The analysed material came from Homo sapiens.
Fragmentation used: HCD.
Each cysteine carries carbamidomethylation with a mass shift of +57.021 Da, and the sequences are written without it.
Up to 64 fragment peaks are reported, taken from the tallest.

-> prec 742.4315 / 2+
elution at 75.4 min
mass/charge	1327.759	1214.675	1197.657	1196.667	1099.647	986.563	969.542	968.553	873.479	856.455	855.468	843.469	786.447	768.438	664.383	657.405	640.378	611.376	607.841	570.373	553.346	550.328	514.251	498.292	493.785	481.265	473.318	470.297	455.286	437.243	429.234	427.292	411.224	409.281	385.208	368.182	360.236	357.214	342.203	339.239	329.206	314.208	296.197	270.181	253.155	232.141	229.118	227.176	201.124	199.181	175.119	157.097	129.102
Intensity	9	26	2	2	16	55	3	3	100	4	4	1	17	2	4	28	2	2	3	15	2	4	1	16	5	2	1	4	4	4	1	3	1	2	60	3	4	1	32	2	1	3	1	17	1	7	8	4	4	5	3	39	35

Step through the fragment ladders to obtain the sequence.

Precursor record: m/z 742.4315 | charge 2+ | neutral mass 1482.848 Da.

Reading the y ions from the C-terminus, with water plus a proton (19.018) as the start:
y1 175.119: +156.101 = R
y2 232.141: +57.022 = G
y3 360.236: +128.095 = K
y4 473.318: +113.082 = L/I
y5 570.373: +97.055 = P
y6 657.405: +87.032 = S
y7 786.447: +129.042 = E
y8 873.479: +87.032 = S
y9 986.563: +113.084 = L/I
y10 1099.647: +113.084 = L/I
y11 1214.675: +115.028 = D
y12 1327.759: +113.084 = L/I
Gap between the last y ion and the whole peptide (MH+): 156.10 = a gap, perhaps R, or G + V

b ladder, read from the N-terminal end, beginning with a proton (1.007):
b ion 157.097: +156.090 = a gap, perhaps R, or G + V
b ion 270.181: +113.084 = L/I
b ion 385.208: +115.027 = D
b ion 498.292: +113.084 = L/I
b ion 611.376: +113.084 = L/I

Putting the steps together: <gap 156.090>LDLLSESPLKGR. This is not a full sequence. Mass does not tell L from I, so L stands for either.

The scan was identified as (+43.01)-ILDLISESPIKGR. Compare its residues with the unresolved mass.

156.090 = (+43.01)-I (calculated 156.090)
Calculated mass 1482.841 Da; observed 1482.848 Da.

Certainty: very strong, 99%
What each peak is: {"y8": 873.479, "b3": 385.208, "y9": 986.563, "b1": 157.097, "a1": 129.102, "int LDL": 342.203, "y6": 657.405, "y11": 1214.675, "b2": 270.181, "y7": 786.447, "y10": 1099.647, "b4": 498.292, "y5": 570.373, "y12": 1327.759, "int LD": 229.118, "y2": 232.141, "int LI-CO": 199.181, "y9^2+": 493.785, "y8-NH3": 856.455, "y3": 360.236, "y12^2+": 664.383, "int LI": 227.176, "y8-H2O": 855.468, "int IS": 201.124, "y8^2+": 437.243, "int LDLI": 455.286, "y10^2+": 550.328, "a4": 470.297, "y9-NH3": 969.542, "y1": 175.119, "y9-H2O": 968.553, "int LIS": 314.208, "y11^2+": 607.841, "b5": 611.376, "int PIK": 339.239, "y6-NH3": 640.378, "y5-NH3": 553.346, "y7-H2O": 768.438, "y11-NH3": 1197.657, "y11-H2O": 1196.667, "int DLIS": 429.234, "int LIS-H2O": 296.197, "a3": 357.214, "y6^2+": 329.206, "y4": 473.318}